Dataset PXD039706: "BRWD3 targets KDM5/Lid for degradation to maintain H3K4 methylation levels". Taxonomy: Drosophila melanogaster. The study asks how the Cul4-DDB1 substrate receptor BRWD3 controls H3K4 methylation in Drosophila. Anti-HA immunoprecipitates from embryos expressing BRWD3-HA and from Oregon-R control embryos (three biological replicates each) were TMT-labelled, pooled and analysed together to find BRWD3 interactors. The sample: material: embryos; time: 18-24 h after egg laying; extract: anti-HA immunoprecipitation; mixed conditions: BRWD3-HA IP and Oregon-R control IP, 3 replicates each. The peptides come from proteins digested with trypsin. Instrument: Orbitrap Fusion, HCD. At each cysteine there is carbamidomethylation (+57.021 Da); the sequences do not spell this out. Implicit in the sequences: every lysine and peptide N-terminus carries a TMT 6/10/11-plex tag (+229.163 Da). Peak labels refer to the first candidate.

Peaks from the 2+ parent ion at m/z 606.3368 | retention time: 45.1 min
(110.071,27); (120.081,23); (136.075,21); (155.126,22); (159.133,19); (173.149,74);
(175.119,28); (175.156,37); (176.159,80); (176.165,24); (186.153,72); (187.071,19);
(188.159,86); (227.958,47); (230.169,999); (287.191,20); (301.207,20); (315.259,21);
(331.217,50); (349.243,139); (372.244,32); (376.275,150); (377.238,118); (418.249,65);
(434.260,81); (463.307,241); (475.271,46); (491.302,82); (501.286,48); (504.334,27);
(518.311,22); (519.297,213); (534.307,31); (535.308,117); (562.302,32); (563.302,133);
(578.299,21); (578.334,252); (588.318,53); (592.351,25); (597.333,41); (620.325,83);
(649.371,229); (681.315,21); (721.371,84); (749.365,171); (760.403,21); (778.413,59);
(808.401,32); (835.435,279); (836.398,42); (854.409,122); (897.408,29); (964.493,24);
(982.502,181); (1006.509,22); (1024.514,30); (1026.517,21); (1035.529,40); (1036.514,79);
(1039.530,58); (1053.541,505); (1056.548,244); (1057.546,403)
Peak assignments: 376.275 y1, 463.307 y2, 592.351 y3, 649.371 y4, 778.413 y5, 835.435 y6, 377.238 b1, 434.260 b2, 563.302 b3, 620.325 b4, 749.365 b5, 836.398 b6, 760.403 y5-H2O, 349.243 a1, 535.308 a3, 721.371 a5, 808.401 a6, 597.333 precursor-H2O^2, 120.081 imm F, 230.169 whole tag
Candidate sequences: {"FGEGESK": "99%"}
Mods: only the fixed ones; Elemental formula: C48[13C]8H88N10[15N]2O17; Precursor error: -0.7 ppm; Matched intensity: 48%; Protein match: Drosophila dodeca-satellite protein 1 (Dp1, Q9U982); Residues: 113-119; Taxon: Drosophila melanogaster; Observed mass: 1210.659 Da; Residues the ladder does not order: none